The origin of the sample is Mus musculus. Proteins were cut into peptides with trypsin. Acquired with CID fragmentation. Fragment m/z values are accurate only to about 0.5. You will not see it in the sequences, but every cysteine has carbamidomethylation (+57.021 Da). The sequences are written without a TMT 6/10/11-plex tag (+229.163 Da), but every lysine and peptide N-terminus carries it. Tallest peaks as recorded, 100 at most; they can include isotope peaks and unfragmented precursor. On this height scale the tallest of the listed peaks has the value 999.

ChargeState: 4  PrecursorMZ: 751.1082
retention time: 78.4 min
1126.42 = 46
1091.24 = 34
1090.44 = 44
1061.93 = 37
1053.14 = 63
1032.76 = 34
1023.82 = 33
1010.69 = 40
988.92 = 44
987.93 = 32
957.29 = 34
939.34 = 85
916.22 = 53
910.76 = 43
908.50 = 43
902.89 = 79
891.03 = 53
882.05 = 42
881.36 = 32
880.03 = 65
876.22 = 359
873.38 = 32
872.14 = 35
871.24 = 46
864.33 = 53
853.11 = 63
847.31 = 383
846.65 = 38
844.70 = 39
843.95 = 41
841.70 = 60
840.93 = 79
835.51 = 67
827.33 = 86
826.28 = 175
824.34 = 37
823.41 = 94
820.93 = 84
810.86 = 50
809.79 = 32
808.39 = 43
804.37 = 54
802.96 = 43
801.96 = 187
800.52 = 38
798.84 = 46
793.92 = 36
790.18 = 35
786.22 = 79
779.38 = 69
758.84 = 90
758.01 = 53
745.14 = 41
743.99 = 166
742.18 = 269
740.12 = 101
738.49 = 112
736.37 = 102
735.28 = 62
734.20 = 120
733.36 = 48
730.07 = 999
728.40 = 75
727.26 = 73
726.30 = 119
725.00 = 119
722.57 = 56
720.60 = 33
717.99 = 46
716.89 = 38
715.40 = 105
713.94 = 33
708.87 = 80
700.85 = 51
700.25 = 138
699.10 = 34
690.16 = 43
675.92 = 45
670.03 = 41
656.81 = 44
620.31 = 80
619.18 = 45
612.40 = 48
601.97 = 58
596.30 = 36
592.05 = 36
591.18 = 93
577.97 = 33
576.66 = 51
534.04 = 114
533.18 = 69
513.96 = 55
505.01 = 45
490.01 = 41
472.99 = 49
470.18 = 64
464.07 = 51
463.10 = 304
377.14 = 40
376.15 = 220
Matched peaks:
* 463.10 = y(2) +SK
* 534.04 = y(3) +A
* 591.18 = y(4) +G
* 620.31 = y(10)++
* 700.25 = y(11)++ +C
* 743.99 = y(12)++ +S
* 826.28 = b(6)
* 939.34 = b(7) +L
* 801.96 = b(13)++
* 734.20 = y(5)-NH3
* 376.15 = y(1) or y(5)++
* 464.07 = y(2) M+1
* 592.05 = y(4) M+1
* 735.28 = y(5)-NH3 M+1
* 827.33 = b(6) M+1
Leading candidate: SEPLAVLSCEEASCSSWGACGASK
Confidence: near certain
Molecular formula: C119[13C]8H203N31[15N]2O44S3
Matched intensity: 23%
Backbone bonds with an ion: 8 of 23
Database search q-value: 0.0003
Protein: Ubiquitin-like modifier-activating enzyme 6 (Uba6, Q8C7R4)
Position in protein: 4-27
Protein's organism: Mus musculus